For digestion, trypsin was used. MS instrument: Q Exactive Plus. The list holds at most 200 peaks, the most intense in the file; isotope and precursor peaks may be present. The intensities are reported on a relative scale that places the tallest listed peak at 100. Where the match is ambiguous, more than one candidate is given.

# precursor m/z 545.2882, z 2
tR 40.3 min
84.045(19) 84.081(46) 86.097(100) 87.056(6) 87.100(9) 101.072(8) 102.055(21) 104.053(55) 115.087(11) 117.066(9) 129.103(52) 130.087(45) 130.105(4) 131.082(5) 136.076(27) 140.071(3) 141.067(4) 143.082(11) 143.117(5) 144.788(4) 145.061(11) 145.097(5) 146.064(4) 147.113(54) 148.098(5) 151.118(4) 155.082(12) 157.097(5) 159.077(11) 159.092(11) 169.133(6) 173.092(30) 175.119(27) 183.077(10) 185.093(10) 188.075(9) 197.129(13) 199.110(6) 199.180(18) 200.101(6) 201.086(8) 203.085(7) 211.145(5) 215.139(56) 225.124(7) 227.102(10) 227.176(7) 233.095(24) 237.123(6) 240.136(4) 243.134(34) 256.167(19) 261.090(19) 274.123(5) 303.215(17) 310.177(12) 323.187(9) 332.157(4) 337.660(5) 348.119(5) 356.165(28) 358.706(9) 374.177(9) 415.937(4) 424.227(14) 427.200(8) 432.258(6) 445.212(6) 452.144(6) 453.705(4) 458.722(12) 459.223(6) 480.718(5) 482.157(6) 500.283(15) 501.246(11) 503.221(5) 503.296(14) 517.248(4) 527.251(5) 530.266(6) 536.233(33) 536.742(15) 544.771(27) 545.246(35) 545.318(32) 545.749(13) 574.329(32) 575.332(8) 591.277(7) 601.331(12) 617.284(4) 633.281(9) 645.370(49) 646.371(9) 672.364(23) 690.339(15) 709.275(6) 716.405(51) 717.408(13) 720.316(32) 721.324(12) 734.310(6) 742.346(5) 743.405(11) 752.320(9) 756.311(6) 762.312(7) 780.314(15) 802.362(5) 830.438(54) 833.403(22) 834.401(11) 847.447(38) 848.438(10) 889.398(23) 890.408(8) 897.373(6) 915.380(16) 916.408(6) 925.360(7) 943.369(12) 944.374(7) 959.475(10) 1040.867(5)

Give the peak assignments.
175.119 = y1, 303.215 = y2, 432.258 = y3, 503.296 = y4, 574.329 = y5, 645.370 = y6, 323.187 = y6(2+), 716.405 = y7, 358.706 = y7(2+), 847.447 = y8, 424.227 = y8(2+), 243.134 = b2, 374.177 = b3, 445.212 = b4, 225.124 = b2-18, 356.165 = b3-18, 427.200 = b4-18, 102.055 = a1, 215.139 = a2, 274.123 = int. MAA, 84.045 = imm. E-18, 84.081 = imm. K-17, 86.097 = imm. L/I, 104.053 = imm. M, 87.100 = imm. L/I 13C, 575.332 = y5 13C, 646.371 = y6 13C, 717.408 = y7 13C

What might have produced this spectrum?
ELMAAAAEKR
Match confidence: 99%
Other possibilities: nothing close
Probable second peptide in the scan: MESAATPVER, 2+, precursor 545.76. Ions: 261.090 = b2, 500.283 = y4, 601.331 = y5, 672.364 = y6, 743.405 = y7, 830.438 = y8, 916.408 = b9, 959.475 = y9